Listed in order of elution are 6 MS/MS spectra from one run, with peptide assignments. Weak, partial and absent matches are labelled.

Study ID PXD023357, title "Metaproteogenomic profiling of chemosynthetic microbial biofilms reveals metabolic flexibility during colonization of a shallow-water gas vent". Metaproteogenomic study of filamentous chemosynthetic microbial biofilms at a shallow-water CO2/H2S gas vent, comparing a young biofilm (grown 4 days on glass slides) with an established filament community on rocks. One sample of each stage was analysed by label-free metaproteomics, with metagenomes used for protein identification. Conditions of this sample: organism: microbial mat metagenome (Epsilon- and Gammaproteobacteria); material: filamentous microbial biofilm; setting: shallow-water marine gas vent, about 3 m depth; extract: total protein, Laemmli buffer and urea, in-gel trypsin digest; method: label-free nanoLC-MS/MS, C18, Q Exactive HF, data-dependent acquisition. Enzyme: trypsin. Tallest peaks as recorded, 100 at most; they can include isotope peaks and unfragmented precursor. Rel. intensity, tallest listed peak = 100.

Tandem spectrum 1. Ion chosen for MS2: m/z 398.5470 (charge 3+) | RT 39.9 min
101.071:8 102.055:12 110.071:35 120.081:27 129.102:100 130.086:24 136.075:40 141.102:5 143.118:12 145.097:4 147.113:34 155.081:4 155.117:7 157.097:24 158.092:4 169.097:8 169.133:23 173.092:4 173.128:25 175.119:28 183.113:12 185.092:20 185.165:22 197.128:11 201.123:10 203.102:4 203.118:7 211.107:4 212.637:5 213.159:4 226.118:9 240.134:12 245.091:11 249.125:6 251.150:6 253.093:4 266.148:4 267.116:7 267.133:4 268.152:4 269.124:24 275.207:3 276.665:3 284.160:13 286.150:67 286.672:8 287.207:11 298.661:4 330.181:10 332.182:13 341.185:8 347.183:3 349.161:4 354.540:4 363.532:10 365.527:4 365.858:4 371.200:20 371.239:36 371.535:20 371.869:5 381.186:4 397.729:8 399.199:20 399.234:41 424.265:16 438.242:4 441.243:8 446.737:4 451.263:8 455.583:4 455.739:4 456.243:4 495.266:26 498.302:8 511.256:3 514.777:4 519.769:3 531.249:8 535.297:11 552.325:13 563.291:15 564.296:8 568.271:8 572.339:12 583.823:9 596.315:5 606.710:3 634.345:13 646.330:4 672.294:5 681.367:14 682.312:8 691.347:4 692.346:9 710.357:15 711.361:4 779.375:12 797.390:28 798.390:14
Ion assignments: no ion series assigned
Peptide candidates: unidentified

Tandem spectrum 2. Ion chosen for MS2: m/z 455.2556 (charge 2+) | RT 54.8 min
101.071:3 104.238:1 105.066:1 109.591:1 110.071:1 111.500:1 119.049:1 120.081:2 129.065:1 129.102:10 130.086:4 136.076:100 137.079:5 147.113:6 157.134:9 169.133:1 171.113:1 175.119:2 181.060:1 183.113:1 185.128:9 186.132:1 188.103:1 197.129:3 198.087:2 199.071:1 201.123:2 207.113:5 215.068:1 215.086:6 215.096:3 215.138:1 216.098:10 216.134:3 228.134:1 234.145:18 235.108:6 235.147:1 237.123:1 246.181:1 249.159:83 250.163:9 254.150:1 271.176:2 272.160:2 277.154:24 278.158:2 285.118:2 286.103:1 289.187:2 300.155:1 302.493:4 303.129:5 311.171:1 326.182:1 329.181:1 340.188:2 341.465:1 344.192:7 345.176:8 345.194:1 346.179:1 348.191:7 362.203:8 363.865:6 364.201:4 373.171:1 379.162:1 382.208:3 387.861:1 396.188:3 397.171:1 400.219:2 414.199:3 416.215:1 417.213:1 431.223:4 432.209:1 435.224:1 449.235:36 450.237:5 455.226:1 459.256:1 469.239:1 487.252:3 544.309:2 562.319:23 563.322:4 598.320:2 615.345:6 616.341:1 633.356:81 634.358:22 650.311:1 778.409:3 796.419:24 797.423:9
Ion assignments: y1 +K (147.113) | y2 +S (234.145) | y3 +Q (362.203) | y4 +S (449.235) | y5 +L (562.319) | y6 +A (633.356) | y7 +Y (796.419) | b2 +LY (277.154) | b3 +A (348.191) | y1-H2O (129.102) | y1-NH3 (130.086) | y2-H2O (216.134) | y3-H2O (344.192) | y3-NH3 (345.176) | y4-H2O (431.223) | y4-NH3 (432.209) | y5-H2O (544.309) | y6-H2O (615.345) | y7-H2O (778.409) | a2 (249.159) | internal-AL-CO (157.134) | internal-LS-H2O (183.113) | internal-AL (185.128) | internal-SQ-CO (188.103) | internal-SQ-H2O (198.087) | internal-LS (201.123) | internal-YA-CO (207.113) | internal-SQ (216.098) | internal-YA (235.108) | internal-ALS-H2O (254.150) | internal-ALS (272.160) | internal-SQS-H2O (285.118) | internal-SQS (303.129) | internal-LSQ-H2O (311.171) | internal-LSQ (329.181) | internal-ALSQ (400.219) | internal-LSQS (416.215) | internal-YALS (435.224) | immonium Q (101.071) | immonium Y (136.076) | immonium Y 13C (137.079) | internal-AL 13C (186.132) | y2 13C (235.147) | a2 13C (250.163) | b2 13C (278.158) | y3-H2O 13C (345.194) | y3-NH3 13C (346.179) | y4 13C (450.237) | y5 13C (563.322) | y6 13C (634.358) | y7 13C (797.423)
Peptide candidates:
1. LYALSQSK (99%)
Modifications: none
Elemental formula: C41H68N10O13
Theoretical neutral mass: 908.4967 Da
Bonds covered: 7 of 7

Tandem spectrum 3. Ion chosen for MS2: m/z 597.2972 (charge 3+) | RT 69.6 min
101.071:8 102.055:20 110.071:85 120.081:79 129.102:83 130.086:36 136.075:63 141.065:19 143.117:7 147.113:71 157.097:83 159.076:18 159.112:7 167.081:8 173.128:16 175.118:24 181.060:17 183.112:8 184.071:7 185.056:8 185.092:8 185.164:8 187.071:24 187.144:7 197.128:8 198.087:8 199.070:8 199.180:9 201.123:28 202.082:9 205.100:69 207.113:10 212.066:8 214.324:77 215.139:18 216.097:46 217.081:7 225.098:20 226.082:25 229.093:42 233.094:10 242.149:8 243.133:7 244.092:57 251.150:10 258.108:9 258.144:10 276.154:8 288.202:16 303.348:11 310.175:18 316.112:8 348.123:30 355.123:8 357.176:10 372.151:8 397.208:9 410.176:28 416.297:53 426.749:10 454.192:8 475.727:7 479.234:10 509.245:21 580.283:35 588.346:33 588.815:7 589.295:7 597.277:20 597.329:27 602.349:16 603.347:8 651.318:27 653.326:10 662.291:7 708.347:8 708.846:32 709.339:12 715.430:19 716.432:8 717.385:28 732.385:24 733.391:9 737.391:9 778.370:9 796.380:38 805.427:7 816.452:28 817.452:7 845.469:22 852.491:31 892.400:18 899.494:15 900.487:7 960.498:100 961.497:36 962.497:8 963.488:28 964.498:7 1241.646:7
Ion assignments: y1 +K (147.113) | y3 +LR (416.297) | y5 +GD (588.346) | y6 +E (717.385) | y7 +V (816.452) | y8 +M(ox) (963.488) | y11²⁺ +ENV (653.326) | b2 +NE (244.092) | b3 +I (357.176) | y1-H2O (129.102) | y1-NH3 (130.086) | y8-CH4SO (899.494) | y10-NH3²⁺ (580.283) | y11-CH4SO (1241.646) | y12-H2O²⁺ (708.347) | y12-NH3²⁺ (708.846) | b2-H2O (226.082) | a2 (216.097) | internal-QEN (372.151) | immonium Q (101.071) | immonium E (102.055) | y7 13C (817.452) | y8 13C (964.498)
Peptide candidates:
1. NEIQENVM(ox)VEGDLRK (99%)
Modifications: oxidation on M8
Elemental formula: C73H124N22O28S
Theoretical neutral mass: 1788.8676 Da
Bonds covered: 9 of 14

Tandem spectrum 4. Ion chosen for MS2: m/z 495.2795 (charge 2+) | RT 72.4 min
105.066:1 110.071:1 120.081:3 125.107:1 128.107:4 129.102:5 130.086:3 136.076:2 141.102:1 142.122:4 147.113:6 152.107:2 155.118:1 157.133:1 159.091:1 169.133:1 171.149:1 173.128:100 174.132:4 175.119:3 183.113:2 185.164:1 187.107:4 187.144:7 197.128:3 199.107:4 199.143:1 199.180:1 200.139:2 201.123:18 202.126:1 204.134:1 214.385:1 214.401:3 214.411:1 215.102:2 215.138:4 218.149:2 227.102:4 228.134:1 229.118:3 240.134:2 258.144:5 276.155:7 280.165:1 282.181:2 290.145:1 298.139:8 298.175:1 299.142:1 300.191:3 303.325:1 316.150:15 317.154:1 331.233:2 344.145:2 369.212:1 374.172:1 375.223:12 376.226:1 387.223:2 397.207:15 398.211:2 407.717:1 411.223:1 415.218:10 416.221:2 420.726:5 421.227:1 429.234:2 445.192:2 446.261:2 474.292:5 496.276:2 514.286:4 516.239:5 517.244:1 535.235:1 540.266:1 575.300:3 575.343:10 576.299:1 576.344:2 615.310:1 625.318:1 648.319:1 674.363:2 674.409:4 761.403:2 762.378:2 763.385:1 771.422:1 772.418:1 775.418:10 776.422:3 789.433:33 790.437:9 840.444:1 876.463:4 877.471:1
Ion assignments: y1 +K (147.113) | y2 +E (276.155) | y3 +V (375.223) | y4 +V (474.292) | y5 +T (575.343) | y6 +V (674.409) | y7 +D (789.433) | b2 +SI (201.123) | b3 +D (316.150) | b4 +V (415.218) | y1-H2O (129.102) | y1-NH3 (130.086) | y2-H2O (258.144) | y7-H2O (771.422) | b2-H2O (183.113) | b3-H2O (298.139) | b4-H2O (397.207) | a2 (173.128) | a4 (387.223) | internal-VV-CO (171.149) | internal-DV-CO (187.107) | internal-VV (199.143) | internal-DV (215.102) | internal-ID (229.118) | internal-VTV-H2O (282.181) | internal-VTV (300.191) | internal-IDVT (429.234) | a2 13C (174.132) | b2 13C (202.126) | b3-H2O 13C (299.142) | b3 13C (317.154) | y3 13C (376.226) | b4-H2O 13C (398.211) | b4 13C (416.221) | y5 13C (576.344) | y7 13C (790.437)
Peptide candidates:
1. SIDVTVVEK (98%)
Modifications: none
Elemental formula: C43H76N10O16
Theoretical neutral mass: 988.5441 Da
Bonds covered: 7 of 8

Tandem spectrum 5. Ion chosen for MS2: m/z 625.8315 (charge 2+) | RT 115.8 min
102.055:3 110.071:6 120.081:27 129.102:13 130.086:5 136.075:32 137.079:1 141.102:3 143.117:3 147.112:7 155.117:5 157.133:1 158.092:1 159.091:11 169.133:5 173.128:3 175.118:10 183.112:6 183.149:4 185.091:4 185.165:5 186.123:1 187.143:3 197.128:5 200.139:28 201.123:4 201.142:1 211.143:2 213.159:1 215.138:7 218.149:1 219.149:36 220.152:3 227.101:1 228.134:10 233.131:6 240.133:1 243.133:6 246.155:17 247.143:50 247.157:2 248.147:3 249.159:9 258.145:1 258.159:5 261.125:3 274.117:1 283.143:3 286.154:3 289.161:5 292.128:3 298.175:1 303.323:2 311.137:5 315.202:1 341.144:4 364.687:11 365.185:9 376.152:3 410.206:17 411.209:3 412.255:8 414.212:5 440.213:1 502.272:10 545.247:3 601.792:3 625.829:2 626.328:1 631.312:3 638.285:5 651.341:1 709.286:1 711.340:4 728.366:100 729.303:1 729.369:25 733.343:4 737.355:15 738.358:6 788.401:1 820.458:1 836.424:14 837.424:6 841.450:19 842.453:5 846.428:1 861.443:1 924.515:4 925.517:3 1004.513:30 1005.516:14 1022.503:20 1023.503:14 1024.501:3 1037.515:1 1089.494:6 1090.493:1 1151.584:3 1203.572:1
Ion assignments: y1 +R (175.118) | y3 +GG (289.161) | y5 +NV (502.272) | y6 +E (631.312) | y7 +P (728.366) | y7²⁺ (364.687) | y8 +L (841.450) | y9 +Y (1004.513) | y10 +F (1151.584) | b2 +VF (247.143) | b3 +Y (410.206) | y1-NH3 (158.092) | y7-NH3 (711.340) | a2 (219.149) | parent²⁺ (625.829) | internal-LP-CO (183.149) | internal-LP (211.143) | internal-PE (227.101) | internal-FY-CO (283.143) | internal-FY (311.137) | internal-PEN (341.144) | internal-PENV (440.213) | immonium E (102.055) | immonium F (120.081) | immonium Y (136.075) | immonium Y 13C (137.079) | a2 13C (220.152) | b2 13C (248.147) | y7²⁺ 13C (365.185) | b3 13C (411.209) | parent²⁺ 13C (626.328) | y7 13C (729.369) | y8 13C (842.453) | y9 13C (1005.516)
Peptide candidates:
1. VFYLPENVGGR (98%)
Modifications: none
Elemental formula: C58H87N15O16
Theoretical neutral mass: 1249.6455 Da
Bonds covered: 8 of 10

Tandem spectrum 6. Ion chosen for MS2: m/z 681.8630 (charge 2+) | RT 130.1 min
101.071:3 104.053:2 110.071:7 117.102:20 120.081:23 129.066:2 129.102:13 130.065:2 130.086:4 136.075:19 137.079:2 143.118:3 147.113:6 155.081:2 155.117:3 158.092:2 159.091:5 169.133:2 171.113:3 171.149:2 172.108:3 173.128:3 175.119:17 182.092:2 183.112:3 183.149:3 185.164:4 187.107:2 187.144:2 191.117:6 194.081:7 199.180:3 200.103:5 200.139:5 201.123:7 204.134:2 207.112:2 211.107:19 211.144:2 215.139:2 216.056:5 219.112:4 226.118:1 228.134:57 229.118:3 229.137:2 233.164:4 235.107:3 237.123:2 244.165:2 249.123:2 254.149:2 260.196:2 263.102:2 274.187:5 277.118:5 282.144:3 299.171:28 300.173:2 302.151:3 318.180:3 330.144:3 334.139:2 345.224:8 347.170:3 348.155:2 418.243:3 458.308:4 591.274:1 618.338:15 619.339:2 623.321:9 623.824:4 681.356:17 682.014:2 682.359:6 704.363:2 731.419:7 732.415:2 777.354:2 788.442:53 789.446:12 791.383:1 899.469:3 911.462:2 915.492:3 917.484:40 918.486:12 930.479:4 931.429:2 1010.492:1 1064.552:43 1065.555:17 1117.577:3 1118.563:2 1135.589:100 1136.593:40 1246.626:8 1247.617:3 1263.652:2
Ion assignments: y1 +R (175.119) | y6 (731.419) | y7 +G (788.442) | y8 +E (917.484) | y9 +F (1064.552) | y10 +A (1135.589) | y11 +Q (1263.652) | b2 +VQ (228.134) | b3 +A (299.171) | y1-NH3 (158.092) | y8-H2O (899.469) | y10-H2O (1117.577) | y10-NH3 (1118.563) | y11-NH3 (1246.626) | y11-H2O²⁺ (623.321) | b2-NH3 (211.107) | b3-NH3 (282.144) | a2 (200.139) | internal-QA-CO (172.108) | internal-AF-CO (191.117) | internal-QA (200.103) | internal-AF (219.112) | internal-FE-CO (249.123) | internal-FE (277.118) | internal-AFE-H2O (330.144) | internal-FEG (334.139) | internal-QAF (347.170) | internal-AFE (348.155) | immonium Q (101.071) | immonium F (120.081) | b2 13C (229.137) | b3 13C (300.173) | y11-H2O²⁺ 13C (623.824) | y7 13C (789.446) | y8 13C (918.486) | y9 13C (1065.555) | y10 13C (1136.593)
Peptide candidates:
1. VQAFEGVC(cam)IALR (98%)
Modifications: carbamidomethylation on C8
Elemental formula: C60H99N17O17S
Theoretical neutral mass: 1361.7126 Da
Bonds covered: 7 of 11